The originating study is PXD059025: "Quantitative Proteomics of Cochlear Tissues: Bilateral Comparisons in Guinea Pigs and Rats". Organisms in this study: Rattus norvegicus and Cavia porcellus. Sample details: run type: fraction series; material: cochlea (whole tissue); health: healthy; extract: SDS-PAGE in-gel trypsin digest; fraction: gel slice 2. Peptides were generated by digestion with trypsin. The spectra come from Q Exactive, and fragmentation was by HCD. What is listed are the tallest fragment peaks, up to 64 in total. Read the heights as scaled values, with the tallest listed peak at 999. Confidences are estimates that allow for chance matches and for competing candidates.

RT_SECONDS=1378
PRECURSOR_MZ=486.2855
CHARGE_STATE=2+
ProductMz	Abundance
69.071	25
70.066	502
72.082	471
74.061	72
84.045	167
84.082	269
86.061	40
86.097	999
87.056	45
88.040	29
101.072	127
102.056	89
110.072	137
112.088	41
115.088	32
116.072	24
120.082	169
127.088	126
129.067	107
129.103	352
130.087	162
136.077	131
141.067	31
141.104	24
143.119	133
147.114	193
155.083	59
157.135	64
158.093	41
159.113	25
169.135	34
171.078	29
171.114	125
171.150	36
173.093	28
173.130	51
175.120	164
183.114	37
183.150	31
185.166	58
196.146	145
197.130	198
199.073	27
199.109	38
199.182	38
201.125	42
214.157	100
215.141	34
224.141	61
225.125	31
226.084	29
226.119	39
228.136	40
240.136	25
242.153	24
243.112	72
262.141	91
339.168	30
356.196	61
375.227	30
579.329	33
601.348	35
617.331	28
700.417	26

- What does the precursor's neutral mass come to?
  First m/z − 1.00728, then × 2: 970.556 Da.

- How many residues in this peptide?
  Its length is 8 residues.

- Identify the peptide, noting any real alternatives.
  1. QILNQIDK - secure

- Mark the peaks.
  Imm-Q-NH3 84.05, Imm-K-NH3 84.08, Imm-L/I 86.10, Imm-N 87.06, Imm-D 88.04, a1 101.07, y1-H2O 129.10, y1-NH3 130.09, y1 147.11, a2 214.16, b2-H2O 224.14, b2-NH3 225.13, b2 242.15, y2 262.14, int. LNQ 356.20, y3 375.23, b5-H2O 579.33, y5 617.33

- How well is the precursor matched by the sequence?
  +12.0 ppm, based on a calculated m/z of 486.2796.

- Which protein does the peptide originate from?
  Alpha-2-HS-glycoprotein (Ahsg, P24090, Rattus norvegicus), residues 58 to 65.